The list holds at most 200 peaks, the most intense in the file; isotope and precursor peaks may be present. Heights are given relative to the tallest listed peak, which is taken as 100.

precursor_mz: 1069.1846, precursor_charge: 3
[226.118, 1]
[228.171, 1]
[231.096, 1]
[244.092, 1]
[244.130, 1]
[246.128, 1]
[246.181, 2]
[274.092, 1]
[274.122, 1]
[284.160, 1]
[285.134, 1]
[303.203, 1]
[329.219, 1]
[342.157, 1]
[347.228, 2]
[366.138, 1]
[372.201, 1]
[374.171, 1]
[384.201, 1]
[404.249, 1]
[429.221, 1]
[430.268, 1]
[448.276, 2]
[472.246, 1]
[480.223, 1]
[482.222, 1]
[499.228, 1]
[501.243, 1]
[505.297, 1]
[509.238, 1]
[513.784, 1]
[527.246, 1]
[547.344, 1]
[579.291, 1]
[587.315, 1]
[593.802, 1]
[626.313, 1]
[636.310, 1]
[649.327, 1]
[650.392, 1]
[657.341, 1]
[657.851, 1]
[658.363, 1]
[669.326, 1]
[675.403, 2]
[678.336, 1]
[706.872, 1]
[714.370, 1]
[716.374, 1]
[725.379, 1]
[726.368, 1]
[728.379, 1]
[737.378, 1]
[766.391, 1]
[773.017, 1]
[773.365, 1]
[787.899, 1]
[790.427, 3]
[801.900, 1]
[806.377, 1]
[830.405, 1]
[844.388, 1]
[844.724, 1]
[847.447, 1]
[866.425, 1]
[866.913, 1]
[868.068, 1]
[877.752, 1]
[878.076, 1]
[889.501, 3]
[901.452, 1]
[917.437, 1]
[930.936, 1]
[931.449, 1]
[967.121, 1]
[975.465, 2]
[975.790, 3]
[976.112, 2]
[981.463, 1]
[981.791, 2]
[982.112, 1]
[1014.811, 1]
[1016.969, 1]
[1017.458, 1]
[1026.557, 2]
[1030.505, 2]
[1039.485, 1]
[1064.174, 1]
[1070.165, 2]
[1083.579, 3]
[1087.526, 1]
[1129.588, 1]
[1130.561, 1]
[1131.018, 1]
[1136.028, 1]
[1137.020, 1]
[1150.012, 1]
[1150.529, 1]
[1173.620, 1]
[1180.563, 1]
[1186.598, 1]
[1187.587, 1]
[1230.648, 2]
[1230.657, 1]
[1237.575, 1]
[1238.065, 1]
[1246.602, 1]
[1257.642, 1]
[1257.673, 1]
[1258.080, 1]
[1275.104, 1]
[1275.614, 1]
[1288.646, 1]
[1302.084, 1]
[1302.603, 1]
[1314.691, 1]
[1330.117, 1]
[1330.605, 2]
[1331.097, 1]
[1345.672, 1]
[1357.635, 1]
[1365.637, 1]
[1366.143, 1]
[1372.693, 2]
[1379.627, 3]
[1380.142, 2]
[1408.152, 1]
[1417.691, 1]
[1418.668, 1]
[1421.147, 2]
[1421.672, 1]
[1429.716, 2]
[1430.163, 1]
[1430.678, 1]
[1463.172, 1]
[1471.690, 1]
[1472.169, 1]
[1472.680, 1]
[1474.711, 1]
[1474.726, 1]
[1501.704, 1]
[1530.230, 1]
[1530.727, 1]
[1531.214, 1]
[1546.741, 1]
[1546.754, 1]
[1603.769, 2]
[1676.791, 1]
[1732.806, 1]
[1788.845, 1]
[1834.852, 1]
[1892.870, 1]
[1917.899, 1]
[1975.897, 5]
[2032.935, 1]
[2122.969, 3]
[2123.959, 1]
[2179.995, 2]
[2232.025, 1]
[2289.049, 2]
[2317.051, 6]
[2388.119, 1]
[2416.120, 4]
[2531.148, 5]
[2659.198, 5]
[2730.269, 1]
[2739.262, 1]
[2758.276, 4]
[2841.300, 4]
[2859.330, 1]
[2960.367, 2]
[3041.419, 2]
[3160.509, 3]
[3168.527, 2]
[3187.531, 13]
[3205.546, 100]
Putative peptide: GKWERPFEVKDTEEEDFH[+57.0215]VDQVTTVK
Match probability: 0.70
Precursor neutral mass: 3204.532 Da
Fragment ions: y2-H2O at 228.171 | y2 at 246.181 | y3-H2O at 329.219 | y3 at 347.228 | b3 at 372.201 | PFE internal at 374.171 | y4-H2O at 430.268 | y4 at 448.276 | b4 at 501.243 | y5 at 547.344 | b5 at 657.341 | y6 at 675.403 | b11-NH3++ at 678.336 | b12-H2O++ at 728.379 | b12++ at 737.378 | y7 at 790.427 | b13++ at 801.900 | b14++ at 866.425 | y14++ at 866.913 | y8 at 889.501 | y15++ at 917.437 | b15++ at 930.936 | b8 at 1030.505 | y9 at 1083.579 | b9 at 1129.588 | b18-H2O++ at 1150.012 | y10 at 1230.648 | b10 at 1257.673 | y21++ at 1275.104 | y21++ isotope at 1275.614 | b21++ at 1330.117 | y11 at 1345.672 | b11 at 1372.693 | b22++ at 1379.627 | y23++ at 1417.691 | b23-H2O++ at 1421.147 | b23++ at 1430.163 | b24-H2O++ at 1471.690 | b24-NH3++ at 1472.169 | b24-NH3++ isotope at 1472.680 | y12 at 1474.711 | y24-H2O++ at 1501.704 | b25++ at 1530.230 | b25++ isotope at 1530.727 | y13 at 1603.769 | y14 at 1732.806 | b16 at 1975.897 | b17 at 2122.969 | b17 isotope at 2123.959 | a18 at 2289.049 | b18 at 2317.051 | a19 at 2388.119 | b19 at 2416.120 | b20 at 2531.148 | b21 at 2659.198 | a22 at 2730.269 | b22 at 2758.276 | b23-H2O at 2841.300 | b23 at 2859.330 | b24 at 2960.367 | b25-H2O at 3041.419 | parent at 3205.546

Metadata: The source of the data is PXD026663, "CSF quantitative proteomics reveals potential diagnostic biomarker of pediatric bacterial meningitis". Sample: Homo sapiens. Experimental condition: material: cerebrospinal fluid. Enzymatic digestion was performed using trypsin. The data come from Q Exactive. The peak lists were processed by MaxQuant, which moves fragments of known charge to their 1+ m/z.